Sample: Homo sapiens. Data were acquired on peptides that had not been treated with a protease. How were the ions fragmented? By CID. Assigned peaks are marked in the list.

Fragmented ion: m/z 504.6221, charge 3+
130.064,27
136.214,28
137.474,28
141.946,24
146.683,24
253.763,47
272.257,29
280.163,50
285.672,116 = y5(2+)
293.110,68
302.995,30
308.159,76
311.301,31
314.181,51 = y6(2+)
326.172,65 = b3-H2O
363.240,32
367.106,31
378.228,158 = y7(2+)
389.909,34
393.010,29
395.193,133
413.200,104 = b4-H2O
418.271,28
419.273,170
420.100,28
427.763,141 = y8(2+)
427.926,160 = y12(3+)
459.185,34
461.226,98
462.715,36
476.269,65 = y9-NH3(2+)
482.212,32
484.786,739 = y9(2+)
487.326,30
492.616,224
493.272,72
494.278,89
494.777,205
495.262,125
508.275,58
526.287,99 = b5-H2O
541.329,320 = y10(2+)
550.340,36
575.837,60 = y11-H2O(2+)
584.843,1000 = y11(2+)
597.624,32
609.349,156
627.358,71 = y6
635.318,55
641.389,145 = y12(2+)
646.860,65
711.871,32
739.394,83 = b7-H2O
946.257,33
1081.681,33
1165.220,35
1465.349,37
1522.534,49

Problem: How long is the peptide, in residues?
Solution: Residues: 14.

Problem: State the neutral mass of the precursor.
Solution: It comes to 1510.844 Da, via (m/z − 1.00728) × 3.

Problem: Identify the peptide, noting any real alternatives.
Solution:
- ETISLNVKGPGLQR (confidence 0.99)